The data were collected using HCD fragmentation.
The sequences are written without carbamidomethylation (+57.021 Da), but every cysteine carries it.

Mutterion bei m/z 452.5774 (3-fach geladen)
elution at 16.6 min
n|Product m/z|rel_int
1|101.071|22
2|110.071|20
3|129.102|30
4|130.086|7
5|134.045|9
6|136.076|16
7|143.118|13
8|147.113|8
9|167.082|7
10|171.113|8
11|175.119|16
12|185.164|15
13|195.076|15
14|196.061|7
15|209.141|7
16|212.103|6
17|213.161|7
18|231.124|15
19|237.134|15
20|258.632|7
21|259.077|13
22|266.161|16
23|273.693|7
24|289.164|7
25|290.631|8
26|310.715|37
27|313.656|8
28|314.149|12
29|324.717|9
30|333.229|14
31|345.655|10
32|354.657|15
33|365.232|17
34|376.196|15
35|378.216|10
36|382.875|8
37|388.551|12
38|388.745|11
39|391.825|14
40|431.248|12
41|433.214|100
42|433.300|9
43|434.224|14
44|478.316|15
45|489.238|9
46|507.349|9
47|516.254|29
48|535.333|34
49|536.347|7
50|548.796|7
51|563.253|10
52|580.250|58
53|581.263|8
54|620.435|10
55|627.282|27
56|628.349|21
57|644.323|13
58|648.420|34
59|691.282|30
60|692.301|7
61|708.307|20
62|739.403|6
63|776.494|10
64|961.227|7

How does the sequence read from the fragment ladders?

The neutral mass calculated from the precursor m/z 452.5774 and charge 3+ is 1354.710 Da.

y ladder, read from the C-terminal end, beginning with water plus a proton (19.018):
y1 175.119: +156.101 = R
y2 289.164: +114.045 = N
y3 376.196: +87.032 = S
y4 433.214: +57.018 = G
y5 580.250: +147.036 = M(+15.99)
y6 708.307: +128.057 = Q
Intact peptide (MH+) less the final y ion: 647.41 = a gap that this step does not resolve

Start at 1.007 (a proton) and follow the b series from the N-terminus:
b2 266.161: +265.154 = maybe H + K; order not shown
b3 365.232: +99.071 = V
b4 478.316: +113.084 = L/I
b5 535.333: +57.017 = G
b6 648.420: +113.087 = L/I

Result: [gap 265.154]VLGLQM[Oxidation]GSNR, incomplete where a mass is shown. Read L as L or I.

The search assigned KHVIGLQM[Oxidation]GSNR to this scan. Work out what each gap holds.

265.154: KH, 265.154 by calculation
The whole peptide comes to 1354.714 Da, against 1354.710 measured.

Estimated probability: 0.99
Assigned peaks: y1 (175.119) | y2 (289.164) | y3 (376.196) | y4 (433.214) | y5 (580.250) | y5^2+ (290.631) | y6 (708.307) | y6^2+ (354.657) | b2 (266.161) | b3 (365.232) | b4 (478.316) | b5 (535.333) | b6 (648.420) | b6^2+ (324.717) | b7^2+ (388.745) | y5-CH4SO (516.254) | y5-CH4SO^2+ (258.632) | y6-NH3 (691.282) | y6-H2O^2+ (345.655) | p-CH4SO^3+ (431.248) | int(IG-CO) (143.118) | int(IG) (171.113) | int(VI-CO) (185.164) | int(HV-CO) (209.141) | int(VI) (213.161) | int(HV) (237.134) | imm(Q) (101.071) | imm(H) (110.071)